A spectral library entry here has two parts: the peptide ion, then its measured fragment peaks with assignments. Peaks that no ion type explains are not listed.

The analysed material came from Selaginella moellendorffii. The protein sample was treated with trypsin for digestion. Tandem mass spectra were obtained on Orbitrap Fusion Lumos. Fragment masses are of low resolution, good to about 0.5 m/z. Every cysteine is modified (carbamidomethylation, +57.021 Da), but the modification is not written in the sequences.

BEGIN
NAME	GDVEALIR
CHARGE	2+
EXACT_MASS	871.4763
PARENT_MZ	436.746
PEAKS
[175.1, 13] y_1
[272.1, 25] b_3
[288.3, 39] y_2
[350.9, 65] y_6^2
[383.2, 19] b_4-18
[401.4, 87] y_3
[402.3, 25] y_3 13C
[427.6, 82] parent-18^2
[472.4, 100] y_4
[473.3, 42] y_4 13C
[567.4, 7] b_6-18
[585.4, 56] b_6
[586.4, 16] b_6 13C
[601.5, 100] y_5
[602.5, 38] y_5 13C
[698.5, 46] b_7
[699.5, 21] b_7 13C
[700.6, 26] y_6
[701.6, 11] y_6 13C
END
Reliability: confident

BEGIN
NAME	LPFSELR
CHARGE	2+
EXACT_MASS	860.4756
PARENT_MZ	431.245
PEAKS
[183.2, 3] a_2
[211.2, 4] b_2
[288.3, 7] y_2
[326.4, 8] y_5^2
[358.4, 2] b_3
[366.0, 3] y_6-18^2
[375.0, 100] y_6^2
[417.3, 3] y_3
[422.5, 4] parent-18^2
[504.4, 11] y_4
[505.4, 3] y_4 13C
[556.4, 1] b_5-18
[574.4, 5] b_5
[575.5, 2] b_5 13C
[651.5, 41] y_5
[652.5, 16] y_5 13C
[748.5, 13] y_6
[749.5, 6] y_6 13C
END
Reliability: confident

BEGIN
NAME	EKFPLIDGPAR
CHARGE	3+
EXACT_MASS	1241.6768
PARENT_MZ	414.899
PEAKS
[249.3, 6] y_5-18^2
[258.3, 13] b_2 or y_5^2
[343.4, 15] y_3
[355.9, 74] b_6-18^2
[364.9, 20] b_6^2
[382.4, 16] y_4-18
[400.4, 17] y_4
[441.9, 6] b_8-18^2
[515.4, 100] y_5
[516.4, 31] y_5 13C
[597.5, 41] b_5-18
[598.4, 17] b_5-18 13C
[615.6, 12] b_5
[628.5, 8] y_6
END
Reliability: confident

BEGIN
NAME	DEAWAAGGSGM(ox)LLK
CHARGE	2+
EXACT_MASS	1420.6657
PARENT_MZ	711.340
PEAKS
[502.3, 16] b_4
[545.5, 11] a_5
[573.4, 31] b_5
[577.6, 12] y_5
[589.6, 20] y_12^2
[644.4, 50] b_6
[645.5, 12] b_6 13C
[683.6, 14] b_7-18
[702.8, 61] parent-18^2
[721.6, 25] y_7
[778.6, 100] y_8
[779.6, 17] y_8 13C
[845.7, 12] b_9
[849.6, 66] y_9
[850.6, 29] y_9 13C
[920.7, 79] y_10
[921.7, 30] y_10 13C
[1106.8, 19] y_11
[1162.8, 13] b_12
[1275.8, 28] b_13
[1276.8, 14] b_13 13C
END
Reliability: confident